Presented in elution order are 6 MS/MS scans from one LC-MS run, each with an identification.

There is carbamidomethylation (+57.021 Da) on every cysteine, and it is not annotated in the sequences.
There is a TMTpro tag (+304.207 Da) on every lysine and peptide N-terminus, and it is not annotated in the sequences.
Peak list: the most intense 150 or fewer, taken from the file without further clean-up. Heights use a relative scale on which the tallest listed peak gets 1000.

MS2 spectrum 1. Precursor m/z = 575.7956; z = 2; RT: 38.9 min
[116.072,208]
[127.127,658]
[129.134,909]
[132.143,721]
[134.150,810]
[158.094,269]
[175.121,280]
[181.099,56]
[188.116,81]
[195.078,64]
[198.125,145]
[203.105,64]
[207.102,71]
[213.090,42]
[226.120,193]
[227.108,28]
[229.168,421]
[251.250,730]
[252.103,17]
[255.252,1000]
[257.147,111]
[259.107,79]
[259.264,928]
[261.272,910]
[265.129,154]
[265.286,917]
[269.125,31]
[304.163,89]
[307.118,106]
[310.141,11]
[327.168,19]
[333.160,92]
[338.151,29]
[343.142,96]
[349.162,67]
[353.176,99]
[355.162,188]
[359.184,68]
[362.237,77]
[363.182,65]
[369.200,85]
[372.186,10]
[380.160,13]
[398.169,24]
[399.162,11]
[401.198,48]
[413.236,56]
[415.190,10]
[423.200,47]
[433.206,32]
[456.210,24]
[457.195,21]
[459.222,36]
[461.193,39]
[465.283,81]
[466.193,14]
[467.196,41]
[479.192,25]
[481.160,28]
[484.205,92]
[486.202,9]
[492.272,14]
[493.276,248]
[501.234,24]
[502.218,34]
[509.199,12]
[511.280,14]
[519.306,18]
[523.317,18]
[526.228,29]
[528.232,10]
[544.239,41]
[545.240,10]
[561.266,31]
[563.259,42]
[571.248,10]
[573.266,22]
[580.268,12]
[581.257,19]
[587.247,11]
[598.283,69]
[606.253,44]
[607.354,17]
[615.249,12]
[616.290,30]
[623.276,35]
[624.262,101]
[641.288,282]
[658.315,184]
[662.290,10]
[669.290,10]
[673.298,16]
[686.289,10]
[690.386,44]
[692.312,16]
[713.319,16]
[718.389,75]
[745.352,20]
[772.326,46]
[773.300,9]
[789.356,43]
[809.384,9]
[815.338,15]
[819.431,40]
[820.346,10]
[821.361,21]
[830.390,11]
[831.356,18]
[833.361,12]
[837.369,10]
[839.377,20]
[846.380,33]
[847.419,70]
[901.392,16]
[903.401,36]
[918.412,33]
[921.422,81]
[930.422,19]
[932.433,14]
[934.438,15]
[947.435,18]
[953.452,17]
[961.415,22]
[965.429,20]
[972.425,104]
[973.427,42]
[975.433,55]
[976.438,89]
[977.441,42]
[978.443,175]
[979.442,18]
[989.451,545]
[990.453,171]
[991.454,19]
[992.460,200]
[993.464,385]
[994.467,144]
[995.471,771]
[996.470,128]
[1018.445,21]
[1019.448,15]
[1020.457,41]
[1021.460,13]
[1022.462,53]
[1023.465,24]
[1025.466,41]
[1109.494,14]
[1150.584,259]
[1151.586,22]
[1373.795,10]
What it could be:
1. GMPQEER: 90%
Identified fragments:
reporter 127.127
reporter 129.134
reporter 132.143
reporter 134.150
y1-NH3 158.094
y1 175.121
y2 304.163
b1 362.237
y3-H2O 415.190
y3 433.206
a2 465.283
b2 493.276
y4-NH3 544.239
y4-NH3 iso1 545.240
y4 561.266
y5-NH3 641.288
y5 658.315
b4 718.389
y6-NH3 772.326
y6 789.356
b5 847.419
p 1150.584
p iso1 1151.586

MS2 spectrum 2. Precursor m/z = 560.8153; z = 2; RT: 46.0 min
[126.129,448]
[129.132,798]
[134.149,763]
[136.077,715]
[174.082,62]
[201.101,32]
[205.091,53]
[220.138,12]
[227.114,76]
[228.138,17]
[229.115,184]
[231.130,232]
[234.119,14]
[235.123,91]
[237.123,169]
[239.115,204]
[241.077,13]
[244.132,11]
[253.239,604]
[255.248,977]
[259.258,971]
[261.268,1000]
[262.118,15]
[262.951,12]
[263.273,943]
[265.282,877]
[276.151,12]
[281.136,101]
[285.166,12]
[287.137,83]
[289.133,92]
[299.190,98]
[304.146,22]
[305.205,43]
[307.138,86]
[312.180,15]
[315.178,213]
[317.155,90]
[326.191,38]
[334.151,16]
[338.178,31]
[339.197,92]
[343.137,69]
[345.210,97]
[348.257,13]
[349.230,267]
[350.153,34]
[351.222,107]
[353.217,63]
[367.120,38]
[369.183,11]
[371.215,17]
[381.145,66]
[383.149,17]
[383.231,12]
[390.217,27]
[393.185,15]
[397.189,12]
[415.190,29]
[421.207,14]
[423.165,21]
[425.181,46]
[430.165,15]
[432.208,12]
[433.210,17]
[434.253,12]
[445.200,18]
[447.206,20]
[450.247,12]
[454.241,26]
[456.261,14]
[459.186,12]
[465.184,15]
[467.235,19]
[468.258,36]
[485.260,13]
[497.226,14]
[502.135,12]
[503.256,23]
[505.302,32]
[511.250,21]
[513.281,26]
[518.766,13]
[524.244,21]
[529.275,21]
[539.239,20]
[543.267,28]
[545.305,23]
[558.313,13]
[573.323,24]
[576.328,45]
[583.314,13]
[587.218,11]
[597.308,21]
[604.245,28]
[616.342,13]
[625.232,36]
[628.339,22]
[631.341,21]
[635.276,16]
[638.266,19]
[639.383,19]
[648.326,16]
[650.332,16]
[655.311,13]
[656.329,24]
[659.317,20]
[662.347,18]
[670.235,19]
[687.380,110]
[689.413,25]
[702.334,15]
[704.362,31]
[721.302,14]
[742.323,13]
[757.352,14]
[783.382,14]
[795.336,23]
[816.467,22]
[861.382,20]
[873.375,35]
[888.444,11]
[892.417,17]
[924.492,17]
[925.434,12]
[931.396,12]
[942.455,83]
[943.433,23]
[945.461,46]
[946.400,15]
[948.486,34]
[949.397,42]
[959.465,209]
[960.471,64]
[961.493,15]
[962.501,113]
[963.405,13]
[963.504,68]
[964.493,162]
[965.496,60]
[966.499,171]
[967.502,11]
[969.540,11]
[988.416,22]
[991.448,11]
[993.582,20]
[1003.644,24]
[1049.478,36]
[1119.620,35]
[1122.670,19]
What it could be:
1. EAALQER: 90%
Identified fragments:
reporter 126.129
reporter 129.132
reporter 134.149
y2-NH3 287.137
y3-NH3 415.190
b1 434.253
b2 505.302
y4 545.305
b3-H2O 558.313
b3 576.328
y5 616.342
y6 687.380
b4 689.413

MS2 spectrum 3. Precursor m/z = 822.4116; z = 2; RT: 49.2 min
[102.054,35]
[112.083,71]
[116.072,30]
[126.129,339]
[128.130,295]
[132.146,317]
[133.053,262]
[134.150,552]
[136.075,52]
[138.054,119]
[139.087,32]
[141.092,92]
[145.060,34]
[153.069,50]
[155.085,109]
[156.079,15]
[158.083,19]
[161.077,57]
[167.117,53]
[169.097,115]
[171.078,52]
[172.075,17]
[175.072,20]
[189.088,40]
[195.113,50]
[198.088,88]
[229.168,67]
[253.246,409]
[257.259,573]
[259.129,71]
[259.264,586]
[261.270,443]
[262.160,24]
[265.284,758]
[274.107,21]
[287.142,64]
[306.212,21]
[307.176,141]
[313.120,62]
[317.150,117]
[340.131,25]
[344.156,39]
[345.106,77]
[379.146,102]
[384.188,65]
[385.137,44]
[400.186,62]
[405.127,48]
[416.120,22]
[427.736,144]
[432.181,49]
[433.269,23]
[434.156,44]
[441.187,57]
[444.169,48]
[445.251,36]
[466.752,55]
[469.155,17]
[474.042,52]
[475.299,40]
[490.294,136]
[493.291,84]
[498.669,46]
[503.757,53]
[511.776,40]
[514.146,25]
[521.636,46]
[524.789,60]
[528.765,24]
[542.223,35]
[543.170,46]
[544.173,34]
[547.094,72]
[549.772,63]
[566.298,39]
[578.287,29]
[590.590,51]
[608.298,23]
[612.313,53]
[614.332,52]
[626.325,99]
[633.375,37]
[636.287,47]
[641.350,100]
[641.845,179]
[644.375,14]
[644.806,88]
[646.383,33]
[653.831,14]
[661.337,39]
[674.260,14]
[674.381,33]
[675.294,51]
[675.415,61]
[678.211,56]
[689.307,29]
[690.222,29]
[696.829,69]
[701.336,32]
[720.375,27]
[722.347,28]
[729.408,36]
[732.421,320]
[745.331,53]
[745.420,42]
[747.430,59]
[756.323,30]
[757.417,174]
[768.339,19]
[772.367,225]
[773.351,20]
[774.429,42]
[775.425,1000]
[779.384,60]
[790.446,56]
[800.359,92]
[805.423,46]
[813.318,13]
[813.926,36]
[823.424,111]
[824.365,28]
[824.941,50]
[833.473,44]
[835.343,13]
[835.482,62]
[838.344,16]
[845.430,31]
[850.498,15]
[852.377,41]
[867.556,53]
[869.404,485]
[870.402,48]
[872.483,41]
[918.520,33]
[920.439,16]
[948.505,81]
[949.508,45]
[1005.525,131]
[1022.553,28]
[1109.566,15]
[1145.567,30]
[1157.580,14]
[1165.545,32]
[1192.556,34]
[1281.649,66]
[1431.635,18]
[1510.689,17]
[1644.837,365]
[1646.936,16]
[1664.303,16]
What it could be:
1. QGPSTPPPQSSQE: 90%
Identified fragments:
E immonium 102.054
reporter 126.129
reporter 128.130
reporter 132.146
reporter 134.150
b1 433.269
b2 490.294
a4 646.383
b4 674.381
y6 675.294
a5 747.430
b5-H2O 757.417
b5 775.425
y8-NH3 852.377
y8 869.404
y8 iso1 870.402
b6 872.483

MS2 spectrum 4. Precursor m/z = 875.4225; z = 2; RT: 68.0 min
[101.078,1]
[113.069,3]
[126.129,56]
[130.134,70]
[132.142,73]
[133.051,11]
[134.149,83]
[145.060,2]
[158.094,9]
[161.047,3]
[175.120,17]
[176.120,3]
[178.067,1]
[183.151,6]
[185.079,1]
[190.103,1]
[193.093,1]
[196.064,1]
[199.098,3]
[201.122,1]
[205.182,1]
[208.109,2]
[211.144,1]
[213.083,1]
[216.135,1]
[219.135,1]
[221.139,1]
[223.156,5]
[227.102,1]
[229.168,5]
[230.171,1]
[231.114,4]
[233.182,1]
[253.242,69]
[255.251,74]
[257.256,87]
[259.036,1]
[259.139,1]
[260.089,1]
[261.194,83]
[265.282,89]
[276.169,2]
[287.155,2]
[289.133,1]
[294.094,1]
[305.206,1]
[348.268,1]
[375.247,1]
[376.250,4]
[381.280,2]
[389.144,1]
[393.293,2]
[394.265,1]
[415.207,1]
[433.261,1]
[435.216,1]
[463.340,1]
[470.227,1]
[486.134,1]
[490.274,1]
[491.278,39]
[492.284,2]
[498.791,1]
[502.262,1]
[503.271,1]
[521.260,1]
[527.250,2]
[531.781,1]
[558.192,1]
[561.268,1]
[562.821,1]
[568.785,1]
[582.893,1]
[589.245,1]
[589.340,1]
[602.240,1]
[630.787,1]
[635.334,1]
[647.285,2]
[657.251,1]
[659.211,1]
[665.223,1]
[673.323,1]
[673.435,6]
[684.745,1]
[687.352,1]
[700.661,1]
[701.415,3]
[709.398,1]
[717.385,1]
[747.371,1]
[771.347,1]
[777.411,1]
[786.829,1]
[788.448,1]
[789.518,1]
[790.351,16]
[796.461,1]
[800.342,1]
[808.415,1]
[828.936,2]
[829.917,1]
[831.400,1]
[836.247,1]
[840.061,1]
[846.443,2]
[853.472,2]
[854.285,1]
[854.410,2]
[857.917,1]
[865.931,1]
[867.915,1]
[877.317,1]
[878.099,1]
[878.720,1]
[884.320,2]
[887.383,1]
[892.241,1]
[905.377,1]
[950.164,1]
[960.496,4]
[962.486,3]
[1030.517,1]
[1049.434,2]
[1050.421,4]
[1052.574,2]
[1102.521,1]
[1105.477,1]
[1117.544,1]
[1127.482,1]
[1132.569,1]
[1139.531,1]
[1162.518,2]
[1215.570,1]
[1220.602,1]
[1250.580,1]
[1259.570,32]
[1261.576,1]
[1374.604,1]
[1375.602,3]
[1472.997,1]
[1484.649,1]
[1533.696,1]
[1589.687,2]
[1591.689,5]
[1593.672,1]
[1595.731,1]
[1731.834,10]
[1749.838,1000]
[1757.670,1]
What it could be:
1. ADPLSGDCQPETR: 90%
Identified fragments:
reporter 126.129
reporter 130.134
reporter 132.142
reporter 134.149
y1-NH3 158.094
y1 175.120
y2-NH3 259.139
y2 276.169
b1 376.250
b2 491.278
b2 iso1 492.284
y4 502.262
b4 701.415
b5 788.448
y6 790.351
y7-H2O 887.383
y7 905.377
b7 960.496
y9 1049.434
b8-H2O 1102.521
y10 1162.518
y11 1259.570
y12 1374.604
p 1749.838

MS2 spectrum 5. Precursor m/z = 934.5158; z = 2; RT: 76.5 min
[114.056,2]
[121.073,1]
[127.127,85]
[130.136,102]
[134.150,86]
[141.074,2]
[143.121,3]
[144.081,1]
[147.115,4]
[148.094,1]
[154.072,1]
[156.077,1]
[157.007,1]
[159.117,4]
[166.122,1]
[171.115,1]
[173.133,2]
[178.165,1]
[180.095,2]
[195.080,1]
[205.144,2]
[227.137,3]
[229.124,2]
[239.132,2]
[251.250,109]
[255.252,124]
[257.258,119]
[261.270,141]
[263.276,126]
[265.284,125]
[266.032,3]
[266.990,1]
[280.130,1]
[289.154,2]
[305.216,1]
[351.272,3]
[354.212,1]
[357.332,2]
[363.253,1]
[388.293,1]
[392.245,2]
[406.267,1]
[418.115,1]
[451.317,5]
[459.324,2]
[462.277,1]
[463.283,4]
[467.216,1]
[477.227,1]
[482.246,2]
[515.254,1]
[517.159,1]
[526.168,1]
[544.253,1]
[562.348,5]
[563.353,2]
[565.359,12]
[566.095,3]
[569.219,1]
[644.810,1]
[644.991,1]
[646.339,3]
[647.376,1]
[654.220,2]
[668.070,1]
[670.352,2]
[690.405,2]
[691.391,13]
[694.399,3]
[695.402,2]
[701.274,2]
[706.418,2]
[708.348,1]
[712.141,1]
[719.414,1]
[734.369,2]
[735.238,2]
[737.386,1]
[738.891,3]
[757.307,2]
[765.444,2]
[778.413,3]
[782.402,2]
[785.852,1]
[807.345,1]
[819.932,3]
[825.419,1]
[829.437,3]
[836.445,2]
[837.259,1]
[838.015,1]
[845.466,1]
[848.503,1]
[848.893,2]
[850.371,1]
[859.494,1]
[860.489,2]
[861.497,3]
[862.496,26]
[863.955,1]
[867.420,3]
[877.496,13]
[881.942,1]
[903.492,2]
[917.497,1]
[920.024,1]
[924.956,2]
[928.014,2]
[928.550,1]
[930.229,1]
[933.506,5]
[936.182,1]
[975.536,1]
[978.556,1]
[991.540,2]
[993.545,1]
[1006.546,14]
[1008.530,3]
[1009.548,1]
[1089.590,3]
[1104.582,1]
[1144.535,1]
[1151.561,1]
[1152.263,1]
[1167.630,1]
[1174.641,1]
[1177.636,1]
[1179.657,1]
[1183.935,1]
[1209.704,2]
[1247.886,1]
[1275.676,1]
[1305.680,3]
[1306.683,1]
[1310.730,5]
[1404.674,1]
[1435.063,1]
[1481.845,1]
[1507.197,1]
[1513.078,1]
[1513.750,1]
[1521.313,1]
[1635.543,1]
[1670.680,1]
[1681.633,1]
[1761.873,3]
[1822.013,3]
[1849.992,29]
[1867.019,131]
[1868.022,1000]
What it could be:
1. SAVESVEPAENK: 90%
Identified fragments:
reporter 127.127
reporter 130.136
reporter 134.150
cleaved tag 305.216
b1 392.245
y1 451.317
b2 463.283
b3 562.348
b3 iso1 563.353
y2 565.359
b4 691.391
y3 694.399
y3 iso1 695.402
y11^2 738.891
y4 765.444
b5 778.413
y5-NH3 845.466
b6-H2O 859.494
y5 862.496
b6 877.496
y6 991.540
b7 1006.546
b9 1174.641
y8 1177.636
p 1868.022

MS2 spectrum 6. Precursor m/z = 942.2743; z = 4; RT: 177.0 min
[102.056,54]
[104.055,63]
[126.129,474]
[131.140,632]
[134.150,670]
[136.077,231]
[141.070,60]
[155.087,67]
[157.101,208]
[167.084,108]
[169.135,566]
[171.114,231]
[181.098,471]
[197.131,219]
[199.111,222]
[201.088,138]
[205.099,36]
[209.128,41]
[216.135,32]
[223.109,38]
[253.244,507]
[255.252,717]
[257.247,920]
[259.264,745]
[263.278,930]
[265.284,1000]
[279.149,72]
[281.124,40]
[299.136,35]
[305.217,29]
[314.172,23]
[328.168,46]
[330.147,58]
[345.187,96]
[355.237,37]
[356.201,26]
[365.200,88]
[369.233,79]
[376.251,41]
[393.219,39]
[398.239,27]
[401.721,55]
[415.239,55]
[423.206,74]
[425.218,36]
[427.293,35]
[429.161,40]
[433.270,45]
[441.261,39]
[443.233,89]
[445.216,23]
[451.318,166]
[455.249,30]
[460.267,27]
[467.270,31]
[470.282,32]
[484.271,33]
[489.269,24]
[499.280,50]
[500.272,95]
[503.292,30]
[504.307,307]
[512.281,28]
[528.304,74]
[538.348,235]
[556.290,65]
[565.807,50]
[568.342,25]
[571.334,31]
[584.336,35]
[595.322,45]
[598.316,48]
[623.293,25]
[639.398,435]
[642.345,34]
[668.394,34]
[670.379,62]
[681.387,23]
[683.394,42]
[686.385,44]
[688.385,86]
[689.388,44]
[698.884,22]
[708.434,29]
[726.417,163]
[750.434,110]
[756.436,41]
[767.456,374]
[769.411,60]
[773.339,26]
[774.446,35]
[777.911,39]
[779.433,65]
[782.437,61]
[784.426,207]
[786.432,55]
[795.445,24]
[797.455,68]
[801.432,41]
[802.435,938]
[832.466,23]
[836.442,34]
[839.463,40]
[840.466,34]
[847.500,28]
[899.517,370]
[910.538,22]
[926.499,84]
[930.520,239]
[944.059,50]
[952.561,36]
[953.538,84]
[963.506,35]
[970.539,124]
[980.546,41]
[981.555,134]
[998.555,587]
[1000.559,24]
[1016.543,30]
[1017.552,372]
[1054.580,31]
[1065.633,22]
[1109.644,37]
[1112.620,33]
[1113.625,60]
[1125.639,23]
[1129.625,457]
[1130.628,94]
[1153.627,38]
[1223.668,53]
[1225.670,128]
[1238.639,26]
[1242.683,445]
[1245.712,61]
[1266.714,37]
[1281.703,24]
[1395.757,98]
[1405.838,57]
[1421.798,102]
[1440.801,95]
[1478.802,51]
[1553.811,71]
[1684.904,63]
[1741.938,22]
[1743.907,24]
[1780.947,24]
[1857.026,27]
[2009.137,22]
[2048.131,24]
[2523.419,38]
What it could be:
1. AQPSNPVMLPTMIGLLAEAGVQLLSYQTSK: 99%
Identified fragments:
E immonium 102.056
reporter 126.129
reporter 131.140
reporter 134.150
Y immonium 136.077
internal PSN-H2O 281.124
internal PSN 299.136
internal LAE 314.172
internal PVM 328.168
internal PTM 330.147
b1 376.251
internal GVQL 398.239
internal MIGL 415.239
internal MLPT 443.233
y1 451.318
y6-H2O^2 500.272
b2 504.307
y2 538.348
b3-NH3 584.336
y3 639.398
b4-H2O 670.379
y9^2 686.385
y4-NH3 750.434
y4 767.456
a5 774.446
b5-H2O 784.426
b5 802.435
y5 930.520
b7-H2O 980.546
b7 998.555
y6 1017.552
y7-H2O 1112.620
b9 1242.683
b12-H2O 1553.811
b13 1684.904
b14 1741.938

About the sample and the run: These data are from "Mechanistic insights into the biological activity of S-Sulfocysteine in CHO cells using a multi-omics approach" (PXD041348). Biological source: Cricetulus griseus. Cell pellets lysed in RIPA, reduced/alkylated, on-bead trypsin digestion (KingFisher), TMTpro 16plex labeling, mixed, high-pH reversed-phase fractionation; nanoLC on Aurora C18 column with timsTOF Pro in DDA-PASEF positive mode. Conditions of this sample: run type: fraction series; strain: CHO-K1 GS; material: cells; extract: tryptic peptides, high pH reversed-phase fraction; fraction: fraction 1. Enzymatic digestion was performed using trypsin. Recorded on timsTOF Pro.